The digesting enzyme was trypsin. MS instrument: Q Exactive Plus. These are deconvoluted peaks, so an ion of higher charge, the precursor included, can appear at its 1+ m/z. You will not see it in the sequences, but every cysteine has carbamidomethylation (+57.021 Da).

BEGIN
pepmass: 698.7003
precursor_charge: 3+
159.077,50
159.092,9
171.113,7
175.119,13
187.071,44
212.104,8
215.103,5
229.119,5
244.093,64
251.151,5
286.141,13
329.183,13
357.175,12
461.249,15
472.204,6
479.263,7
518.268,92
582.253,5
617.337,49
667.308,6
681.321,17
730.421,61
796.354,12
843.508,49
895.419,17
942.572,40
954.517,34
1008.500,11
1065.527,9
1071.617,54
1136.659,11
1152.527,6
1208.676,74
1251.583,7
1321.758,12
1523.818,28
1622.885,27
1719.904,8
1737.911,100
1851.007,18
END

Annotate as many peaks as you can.
y1: 175.119
y4: 461.249
y5: 518.268
y6: 617.337
y7: 730.421
y8: 843.508
y9: 942.572
y10: 1071.617
y11: 1208.676
y12: 1321.758
y14: 1523.818
y15: 1622.885
y16: 1737.911
y17: 1851.007
y18^2: 954.517
b2: 187.071
b3: 244.093
b4: 357.175
b5: 472.204
b11: 1152.527
b12: 1251.583
y16-18: 1719.904
a2: 159.077
a4: 329.183
int. GL: 171.113
int. DV: 215.103
int. LD: 229.119
int. IH: 251.151
int. GLD: 286.141
int. IHEV: 479.263

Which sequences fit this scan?
1) DAGLDVSDIHEVILVGGQTR: very high

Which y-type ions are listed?
y1, y4, y5, y6, y7, y8, y9, y10, y11, y12, y14, y15, y16, y17 and y18.

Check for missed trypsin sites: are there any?
No missed cleavages.

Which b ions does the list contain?
b2, b3, b4, b5, b11 and b12.